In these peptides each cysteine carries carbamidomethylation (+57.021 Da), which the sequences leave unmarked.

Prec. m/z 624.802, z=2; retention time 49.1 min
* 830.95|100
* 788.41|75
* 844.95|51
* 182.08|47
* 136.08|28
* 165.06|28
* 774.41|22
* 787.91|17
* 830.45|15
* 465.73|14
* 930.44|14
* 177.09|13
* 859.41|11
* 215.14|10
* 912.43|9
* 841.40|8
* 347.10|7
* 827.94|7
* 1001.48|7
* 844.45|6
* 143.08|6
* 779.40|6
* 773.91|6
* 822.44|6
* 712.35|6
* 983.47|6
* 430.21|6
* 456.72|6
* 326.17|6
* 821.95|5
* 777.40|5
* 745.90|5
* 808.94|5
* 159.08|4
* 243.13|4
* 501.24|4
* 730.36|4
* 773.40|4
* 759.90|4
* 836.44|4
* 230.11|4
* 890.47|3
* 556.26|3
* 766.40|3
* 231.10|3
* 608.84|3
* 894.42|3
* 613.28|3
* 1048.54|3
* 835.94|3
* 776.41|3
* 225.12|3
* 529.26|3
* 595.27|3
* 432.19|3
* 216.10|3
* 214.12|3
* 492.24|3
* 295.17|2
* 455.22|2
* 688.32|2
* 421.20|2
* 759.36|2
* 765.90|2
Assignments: 159.08 y(2)-H2O | 177.09 y(2) | 215.14 a(2) | 225.12 b(2)-H2O | 230.11 y(3)-H2O | 243.13 b(2) | 326.17 b(3)-H2O | 455.22 b(4)-H2O | 556.26 b(5)-H2O | 613.28 b(6)-H2O | 712.35 b(7)-H2O | 730.36 b(7) | 841.40 b(8)-H2O | 859.41 b(8) | 912.43 b(9)-H2O | 930.44 b(9) | 983.47 b(10)-H2O | 1001.48 b(10)
Peptide call: ELTETGVEAAAAS
Posterior probability: 0.99
Chemical formula: C51H85N13O23
Bonds covered: 6 of 12
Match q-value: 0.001
Organism: Homo sapiens
Precursor neutral mass: 1247.589 Da
Peptide ends: one end was not made by the enzyme

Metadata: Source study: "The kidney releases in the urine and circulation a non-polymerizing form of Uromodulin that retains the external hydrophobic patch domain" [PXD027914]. The biological source of the sample is Homo sapiens. Experimental condition: method: Orbitrap Fusion Lumos, chymotrypsin digest, EThcD. The protease here was chymotrypsin. The technique used to fragment the peptides was HCD.